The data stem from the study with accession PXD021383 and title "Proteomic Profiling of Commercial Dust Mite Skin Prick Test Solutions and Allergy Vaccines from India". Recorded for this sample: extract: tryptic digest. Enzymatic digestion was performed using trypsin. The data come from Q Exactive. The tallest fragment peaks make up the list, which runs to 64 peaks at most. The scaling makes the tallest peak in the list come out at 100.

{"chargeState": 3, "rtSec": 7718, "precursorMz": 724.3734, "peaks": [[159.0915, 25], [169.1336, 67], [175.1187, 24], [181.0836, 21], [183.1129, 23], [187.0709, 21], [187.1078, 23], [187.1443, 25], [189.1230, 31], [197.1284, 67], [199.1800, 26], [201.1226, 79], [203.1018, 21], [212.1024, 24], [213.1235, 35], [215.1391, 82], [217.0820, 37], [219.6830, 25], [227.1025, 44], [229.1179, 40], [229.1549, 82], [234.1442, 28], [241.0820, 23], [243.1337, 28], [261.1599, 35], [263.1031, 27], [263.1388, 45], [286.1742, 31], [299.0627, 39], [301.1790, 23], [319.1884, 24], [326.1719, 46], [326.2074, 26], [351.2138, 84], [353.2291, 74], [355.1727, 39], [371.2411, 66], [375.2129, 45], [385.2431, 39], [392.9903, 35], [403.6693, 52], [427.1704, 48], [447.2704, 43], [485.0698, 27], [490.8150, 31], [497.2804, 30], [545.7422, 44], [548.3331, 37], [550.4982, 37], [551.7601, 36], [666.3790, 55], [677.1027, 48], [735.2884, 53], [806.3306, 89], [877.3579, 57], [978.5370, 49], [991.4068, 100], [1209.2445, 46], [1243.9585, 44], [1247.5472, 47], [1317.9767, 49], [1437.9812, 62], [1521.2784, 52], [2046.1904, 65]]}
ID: MRADM(+15.99)GGAANVLATIYTLASK isolated at M+1 (uncertain, 50%); else M(+15.99)RADMGGAANVLATIYTLASK isolated at M+1 (outside chance, 15%)
Positional isomers that this scan does not fully resolve.
Matched peaks (best match): y4-17^2+ = 201.1226, y2 = 234.1442, b8^2+ = 403.6693, b11^2+ = 545.7422, b7 = 735.2884, b8 = 806.3306, b9 = 877.3579, b10 = 991.4068